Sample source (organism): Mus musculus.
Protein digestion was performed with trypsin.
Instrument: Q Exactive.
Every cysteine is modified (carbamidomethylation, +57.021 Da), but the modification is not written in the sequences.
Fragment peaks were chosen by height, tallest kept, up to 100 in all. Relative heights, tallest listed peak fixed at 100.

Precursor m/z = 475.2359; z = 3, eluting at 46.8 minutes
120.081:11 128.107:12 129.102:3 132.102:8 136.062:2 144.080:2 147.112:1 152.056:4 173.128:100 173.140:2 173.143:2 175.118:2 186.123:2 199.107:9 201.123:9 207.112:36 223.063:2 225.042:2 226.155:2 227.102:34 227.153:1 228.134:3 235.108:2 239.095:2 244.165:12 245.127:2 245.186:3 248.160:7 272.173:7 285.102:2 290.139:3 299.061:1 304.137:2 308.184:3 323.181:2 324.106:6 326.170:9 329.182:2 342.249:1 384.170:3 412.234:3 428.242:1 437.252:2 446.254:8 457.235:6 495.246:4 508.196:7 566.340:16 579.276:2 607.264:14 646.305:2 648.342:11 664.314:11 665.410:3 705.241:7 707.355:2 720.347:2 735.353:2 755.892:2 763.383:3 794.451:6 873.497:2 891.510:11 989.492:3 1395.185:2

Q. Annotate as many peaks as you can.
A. y1 at 147.112; y2 at 244.165; y5 at 664.314; y6 at 763.383; y8 at 989.492; y8++ at 495.246; b2 at 201.123; y1-H2O at 129.102; y2-H2O at 226.155; y5-H3PO4 at 566.340; y5-H2O at 646.305; y6-H3PO4 at 665.410; y7-H3PO4 at 794.451; y8-H3PO4 at 891.510; y8-H3PO4++ at 446.254; a2 at 173.128; int PE-CO at 199.107; int SF-CO at 207.112; int PE at 227.102; int SF at 235.108; int FP at 245.127; int RS[+79.9663] at 324.106; int PEV at 326.170; immonium F at 120.081

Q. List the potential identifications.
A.
1. SISFPEVPRS[+79.9663]PK | 99%

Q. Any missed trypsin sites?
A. missed=1; after R9.

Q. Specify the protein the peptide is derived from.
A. Supervillin (Svil, Q8K4L3), residues 218 to 229.

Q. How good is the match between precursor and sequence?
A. Referenced to the computed m/z of 475.2376, the error is -3.5 ppm.

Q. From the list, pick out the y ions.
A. y1, y2, y5, y6 and y8.